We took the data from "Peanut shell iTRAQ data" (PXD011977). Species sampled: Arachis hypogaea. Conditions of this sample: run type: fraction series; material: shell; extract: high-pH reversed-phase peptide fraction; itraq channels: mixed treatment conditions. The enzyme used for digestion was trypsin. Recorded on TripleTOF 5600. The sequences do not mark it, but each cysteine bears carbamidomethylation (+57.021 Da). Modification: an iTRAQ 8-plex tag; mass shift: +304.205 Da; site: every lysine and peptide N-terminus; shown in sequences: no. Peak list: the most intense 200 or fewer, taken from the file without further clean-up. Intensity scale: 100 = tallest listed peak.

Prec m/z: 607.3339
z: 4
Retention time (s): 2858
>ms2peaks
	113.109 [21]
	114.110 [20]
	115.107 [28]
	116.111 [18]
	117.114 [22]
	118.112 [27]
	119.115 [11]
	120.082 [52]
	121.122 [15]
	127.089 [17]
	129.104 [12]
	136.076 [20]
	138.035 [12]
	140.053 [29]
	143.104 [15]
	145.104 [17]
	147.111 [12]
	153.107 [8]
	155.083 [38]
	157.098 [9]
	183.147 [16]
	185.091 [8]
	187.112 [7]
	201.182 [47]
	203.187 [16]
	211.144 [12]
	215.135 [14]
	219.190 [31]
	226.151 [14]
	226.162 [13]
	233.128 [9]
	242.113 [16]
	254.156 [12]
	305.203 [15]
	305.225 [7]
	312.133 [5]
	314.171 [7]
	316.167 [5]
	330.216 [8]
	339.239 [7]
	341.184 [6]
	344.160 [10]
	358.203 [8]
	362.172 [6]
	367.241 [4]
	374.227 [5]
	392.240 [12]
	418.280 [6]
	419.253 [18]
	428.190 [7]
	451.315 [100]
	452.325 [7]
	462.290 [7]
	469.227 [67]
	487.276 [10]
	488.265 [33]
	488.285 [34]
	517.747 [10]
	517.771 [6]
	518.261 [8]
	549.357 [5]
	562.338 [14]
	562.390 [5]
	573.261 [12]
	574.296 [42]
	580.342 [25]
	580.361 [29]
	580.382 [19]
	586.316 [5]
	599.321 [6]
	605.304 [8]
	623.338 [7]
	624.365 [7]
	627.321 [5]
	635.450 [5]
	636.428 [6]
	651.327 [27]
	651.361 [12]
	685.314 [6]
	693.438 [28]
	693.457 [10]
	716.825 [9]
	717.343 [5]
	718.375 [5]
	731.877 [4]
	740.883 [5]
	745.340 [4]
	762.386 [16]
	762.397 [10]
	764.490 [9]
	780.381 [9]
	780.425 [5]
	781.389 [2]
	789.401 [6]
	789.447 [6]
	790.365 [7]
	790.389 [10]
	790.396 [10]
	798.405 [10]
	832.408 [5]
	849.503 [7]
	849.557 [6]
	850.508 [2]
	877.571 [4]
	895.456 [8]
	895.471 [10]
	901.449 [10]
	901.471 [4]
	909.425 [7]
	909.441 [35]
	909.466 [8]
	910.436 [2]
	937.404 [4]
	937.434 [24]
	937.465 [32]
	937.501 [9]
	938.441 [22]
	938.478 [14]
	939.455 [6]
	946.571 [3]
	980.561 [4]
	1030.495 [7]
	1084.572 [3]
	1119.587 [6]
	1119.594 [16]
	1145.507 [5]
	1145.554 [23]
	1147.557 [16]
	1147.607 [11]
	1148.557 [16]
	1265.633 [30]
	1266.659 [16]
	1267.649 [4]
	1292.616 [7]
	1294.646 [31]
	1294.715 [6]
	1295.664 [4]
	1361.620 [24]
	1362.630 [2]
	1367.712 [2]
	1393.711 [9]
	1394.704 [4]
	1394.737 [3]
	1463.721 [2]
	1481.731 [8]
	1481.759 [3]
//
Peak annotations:
451.315	y1 +K
226.162	y1++
764.490	y4 +EAL
877.571	y5 +I
392.240	b1 +S
586.316	b3 +HG
901.471	b6 +LSD
1030.495	b7 +E
1145.554	b8 +D
573.261	b8++
1292.616	b9 +F
374.227	y4-NH3++
1361.620	b10-H2O
716.825	b11-H2O++
113.109	reporter
114.110	reporter
115.107	reporter
116.111	reporter
117.114	reporter
118.112	reporter
119.115	reporter
121.122	reporter
1362.630	b10-H2O iso1
Peptide: SHGLSDEDFSAVIEALK - high
Formula: C93[13C]14H172N26[15N]2O35
Theoretical neutral mass: 2425.2950 Da
Cleavages seen: 9 of 16
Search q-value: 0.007
Source protein: Glyoxylate/succinic semialdehyde reductase (Ahy_A08g038966, A0A445BUV7)
Neutral mass: 2425.306 Da
Stretches of unproven order: H2-G3, L4-D6, S10-V12, E14-L16